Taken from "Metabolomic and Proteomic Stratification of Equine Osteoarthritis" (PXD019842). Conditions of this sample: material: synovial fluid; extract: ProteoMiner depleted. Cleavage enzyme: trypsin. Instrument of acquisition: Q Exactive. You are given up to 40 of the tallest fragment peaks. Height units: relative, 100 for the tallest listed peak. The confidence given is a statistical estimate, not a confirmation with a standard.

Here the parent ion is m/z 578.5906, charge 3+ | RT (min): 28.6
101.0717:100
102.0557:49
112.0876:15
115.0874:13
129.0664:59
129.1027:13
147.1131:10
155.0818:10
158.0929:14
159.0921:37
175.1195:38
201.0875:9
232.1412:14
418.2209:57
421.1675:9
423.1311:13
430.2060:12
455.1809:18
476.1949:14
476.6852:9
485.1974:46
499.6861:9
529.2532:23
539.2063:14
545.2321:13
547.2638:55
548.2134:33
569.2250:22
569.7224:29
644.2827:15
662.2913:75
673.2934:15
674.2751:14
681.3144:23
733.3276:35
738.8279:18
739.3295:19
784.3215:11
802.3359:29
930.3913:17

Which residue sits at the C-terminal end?
Arginine (R).

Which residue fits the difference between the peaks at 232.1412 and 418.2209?
Gap of 186.0797 observed, consistent with residue mass 186.0793 for tryptophan (W).

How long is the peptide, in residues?
It has 16 residues.

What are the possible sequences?
GAEDSRADQAAN[+0.9840]EWGR - 0.99

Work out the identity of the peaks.
175.1195 -> y1; 232.1412 -> y2; 418.2209 -> y3; 547.2638 -> y4; 662.2913 -> y5; 733.3276 -> y6; 681.3144 -> y12++; 738.8279 -> y13++; 129.0664 -> b2; 802.3359 -> b8; 930.3913 -> b9; 158.0929 -> y1-NH3; 529.2532 -> y4-H2O; 644.2827 -> y5-H2O; 784.3215 -> b8-H2O; 101.0717 -> a2; 201.0875 -> AE internal; 430.2060 -> DSRA internal; 102.0557 -> Imm-E; 112.0876 -> Imm-R-NH3; 159.0921 -> Imm-W; 739.3295 -> y13++ isotope